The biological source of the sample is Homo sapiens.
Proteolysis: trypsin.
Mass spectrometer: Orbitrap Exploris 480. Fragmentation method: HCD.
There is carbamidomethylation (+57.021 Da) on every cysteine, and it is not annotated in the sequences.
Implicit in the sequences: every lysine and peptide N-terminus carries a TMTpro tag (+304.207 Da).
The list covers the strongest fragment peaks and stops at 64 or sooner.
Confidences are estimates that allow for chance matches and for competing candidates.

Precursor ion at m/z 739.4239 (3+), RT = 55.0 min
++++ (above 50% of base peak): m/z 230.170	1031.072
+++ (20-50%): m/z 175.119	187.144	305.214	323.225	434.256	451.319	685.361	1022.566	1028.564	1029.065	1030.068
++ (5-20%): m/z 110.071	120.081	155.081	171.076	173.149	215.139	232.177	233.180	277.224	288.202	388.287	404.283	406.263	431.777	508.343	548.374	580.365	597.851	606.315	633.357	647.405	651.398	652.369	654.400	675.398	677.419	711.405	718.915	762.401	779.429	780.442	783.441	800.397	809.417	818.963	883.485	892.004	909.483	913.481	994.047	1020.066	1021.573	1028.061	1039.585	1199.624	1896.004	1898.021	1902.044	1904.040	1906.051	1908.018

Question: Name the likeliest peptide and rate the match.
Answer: EAQEKLEQ[Deamidated]AEK [99%]

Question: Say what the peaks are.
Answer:
y(1) +K	451.319
y(2) +E	580.365
y(3) +A	651.398
y(4) +Q[Deamidated]	780.442
y(5) +E	909.483
y(6) +L	1022.566
y(10)++	892.004
b(1) +E	434.256
b(3) +AQ	633.357
b(4) +E	762.401
b(5)++ +K	597.851
b(6)++ +L	654.400
b(7)++ +E	718.915
b(8)++ +Q[Deamidated]	783.441
b(9)++ +A	818.963
b(10)++ +E	883.485
a(1)	406.263
whole tag	305.214

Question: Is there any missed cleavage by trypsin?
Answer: Missed cleavages: 1; C-terminal to K5.